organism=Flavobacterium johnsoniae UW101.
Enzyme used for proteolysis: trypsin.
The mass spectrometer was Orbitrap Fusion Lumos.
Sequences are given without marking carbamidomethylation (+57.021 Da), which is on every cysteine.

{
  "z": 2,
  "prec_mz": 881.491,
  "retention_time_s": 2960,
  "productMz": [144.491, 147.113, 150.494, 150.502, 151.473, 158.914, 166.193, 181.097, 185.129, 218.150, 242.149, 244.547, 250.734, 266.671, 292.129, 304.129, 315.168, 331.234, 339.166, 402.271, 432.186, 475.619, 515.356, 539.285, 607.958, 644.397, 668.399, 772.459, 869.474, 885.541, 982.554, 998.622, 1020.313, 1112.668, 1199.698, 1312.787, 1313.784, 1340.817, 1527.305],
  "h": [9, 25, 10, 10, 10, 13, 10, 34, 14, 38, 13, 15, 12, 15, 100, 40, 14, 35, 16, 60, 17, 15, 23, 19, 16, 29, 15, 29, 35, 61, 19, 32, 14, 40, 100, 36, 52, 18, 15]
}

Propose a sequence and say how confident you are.
GTYQLSNLLQELALAK
Match confidence: 99%

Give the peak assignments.
- int(YQ), 292.129
- y11, 1199.698
- y8, 885.541
- y4, 402.271
- y12 iso1, 1313.784
- b3-H2O, 304.129
- y10, 1112.668
- y2, 218.150
- y12, 1312.787
- y3, 331.234
- y9, 998.622
- y6, 644.397
- y7, 772.459
- y1, 147.113
- y5, 515.356
- b4-H2O, 432.186
- int(LA), 185.129
- int(LSN), 315.168
- int(QL), 242.149

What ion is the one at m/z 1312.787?
The peak at m/z 1312.787 is the ion y12, which here means the last 12 residues (LSNLLQELALAK), charge 1+.

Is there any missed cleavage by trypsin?
Missed sites: 0.

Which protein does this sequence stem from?
Candidate alpha,alpha-trehalase Glycoside hydrolase family 37 (Fjoh_1262, A5FKH1), residues 50 to 65.

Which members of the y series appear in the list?
y1, y2, y3, y4, y5, y6, y7, y8, y9, y10, y11 and y12.